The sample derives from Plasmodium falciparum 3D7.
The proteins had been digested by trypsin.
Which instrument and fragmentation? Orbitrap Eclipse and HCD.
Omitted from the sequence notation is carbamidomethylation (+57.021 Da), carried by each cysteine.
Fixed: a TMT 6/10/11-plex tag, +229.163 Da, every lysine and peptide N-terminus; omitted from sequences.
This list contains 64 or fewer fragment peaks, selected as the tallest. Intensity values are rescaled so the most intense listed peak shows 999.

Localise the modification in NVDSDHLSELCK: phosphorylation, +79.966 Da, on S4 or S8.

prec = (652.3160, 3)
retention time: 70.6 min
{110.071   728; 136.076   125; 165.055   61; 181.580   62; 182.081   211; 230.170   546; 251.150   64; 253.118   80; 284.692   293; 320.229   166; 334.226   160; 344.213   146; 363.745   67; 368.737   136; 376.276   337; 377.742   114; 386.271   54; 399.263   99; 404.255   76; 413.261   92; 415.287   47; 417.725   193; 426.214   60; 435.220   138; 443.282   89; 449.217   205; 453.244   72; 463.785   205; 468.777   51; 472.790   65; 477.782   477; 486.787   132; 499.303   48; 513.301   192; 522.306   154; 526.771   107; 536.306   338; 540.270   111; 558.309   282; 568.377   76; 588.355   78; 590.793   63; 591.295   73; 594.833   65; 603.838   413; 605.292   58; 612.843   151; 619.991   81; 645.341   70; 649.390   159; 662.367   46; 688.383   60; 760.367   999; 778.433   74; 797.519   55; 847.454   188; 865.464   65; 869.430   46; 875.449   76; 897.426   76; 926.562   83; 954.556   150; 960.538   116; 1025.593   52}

The site is S8, that is, NVDSDHLS[+79.9663]ELCK. Modification at S8 explains b6^2+ at 449.217, b5 at 760.367 and b6 at 897.426; modification at S4 does not.

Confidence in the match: 99%
Identified fragments: 110.071 -> imm. H, 230.170 -> intact tag, 344.213 -> b1, 376.276 -> y1, 415.287 -> a2, 443.282 -> b2, 449.217 -> b6^2+, 536.306 -> y2, 540.270 -> b8-98^2+, 558.309 -> b3, 645.341 -> b4, 649.390 -> y3, 760.367 -> b5, 778.433 -> y4, 847.454 -> y5-98, 869.430 -> a6, 897.426 -> b6, 960.538 -> y6-98